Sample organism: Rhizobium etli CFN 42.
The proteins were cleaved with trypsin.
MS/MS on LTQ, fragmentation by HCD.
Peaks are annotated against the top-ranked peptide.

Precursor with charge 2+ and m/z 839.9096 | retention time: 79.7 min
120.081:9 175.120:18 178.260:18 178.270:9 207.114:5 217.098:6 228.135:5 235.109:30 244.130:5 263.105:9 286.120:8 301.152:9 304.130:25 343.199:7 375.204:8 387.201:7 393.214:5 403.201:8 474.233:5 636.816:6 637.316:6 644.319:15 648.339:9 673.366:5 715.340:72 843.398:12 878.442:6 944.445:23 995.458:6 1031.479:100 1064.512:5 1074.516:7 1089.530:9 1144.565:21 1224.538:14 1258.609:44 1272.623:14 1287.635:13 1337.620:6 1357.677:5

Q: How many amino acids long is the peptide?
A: Its length is 16 residues.

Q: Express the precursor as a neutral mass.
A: 1677.805 Da, calculated as (m/z − 1.00728) × 2.

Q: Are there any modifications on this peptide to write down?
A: Modifications to report: none.

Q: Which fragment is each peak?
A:
120.08: imm. F
175.12: y1
207.11: a2
217.10: b2-H2O
228.14: internal NI
235.11: b2
301.15: internal SVN
304.13: b3-H2O
387.20: y3
403.20: b4-H2O
474.23: y4
648.34: b6
715.34: y7
843.40: y8
944.45: y9
1031.48: y10
1144.57: y11
1258.61: y12
1357.68: y13

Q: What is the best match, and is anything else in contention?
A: {"FSSVNISTQPGSSPDR": "99%"}

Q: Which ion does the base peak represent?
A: m/z 1031.479, ion y10, the last 10 residues (STQPGSSPDR), charge 1+.